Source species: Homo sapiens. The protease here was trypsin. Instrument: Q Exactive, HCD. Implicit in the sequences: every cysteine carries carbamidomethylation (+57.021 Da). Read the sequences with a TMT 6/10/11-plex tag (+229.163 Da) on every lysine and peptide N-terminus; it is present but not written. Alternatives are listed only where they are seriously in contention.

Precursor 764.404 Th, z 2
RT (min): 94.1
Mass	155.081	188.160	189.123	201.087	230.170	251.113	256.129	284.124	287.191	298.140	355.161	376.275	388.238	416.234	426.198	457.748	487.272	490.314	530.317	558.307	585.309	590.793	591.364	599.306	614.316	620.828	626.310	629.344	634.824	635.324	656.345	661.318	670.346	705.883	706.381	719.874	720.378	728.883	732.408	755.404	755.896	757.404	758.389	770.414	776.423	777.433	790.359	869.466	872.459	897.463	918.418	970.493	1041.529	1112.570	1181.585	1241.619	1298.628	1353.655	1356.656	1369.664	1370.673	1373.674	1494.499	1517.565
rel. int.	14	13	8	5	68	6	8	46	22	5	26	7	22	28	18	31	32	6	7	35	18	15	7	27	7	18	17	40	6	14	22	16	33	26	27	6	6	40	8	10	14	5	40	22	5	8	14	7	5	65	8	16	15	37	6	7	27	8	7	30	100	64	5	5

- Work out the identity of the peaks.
  155.081 (int PG); 189.123 (y_2+); 201.087 (int EA); 230.170 (intact tag); 284.124 (int PGE); 287.191 (b_1+); 355.161 (int PGEA); 388.238 (a_2+); 416.234 (b_2+); 426.198 (int PGEAA); 457.748 (b_7++); 487.272 (b_3+); 530.317 (a_4+); 558.307 (b_4+); 590.793 (b_10-NH3++); 599.306 (b_10++); 614.316 (y_7+); 626.310 (b_11-NH3++); 629.344 (b_5+); 634.824 (b_11++); 670.346 (b_12++); 719.874 (b_13++); 720.378 (b_13++ iso1); 755.404 (precursor-H2O++); 755.896 (precursor-NH3++); 758.389 (b_6+); 770.414 (y_8+); 897.463 (b_7-NH3+); 970.493 (y_10+); 1041.529 (y_11+); 1112.570 (y_12+); 1241.619 (y_13+)

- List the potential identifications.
  GEAAAERPGEAAVA
Confidence: confident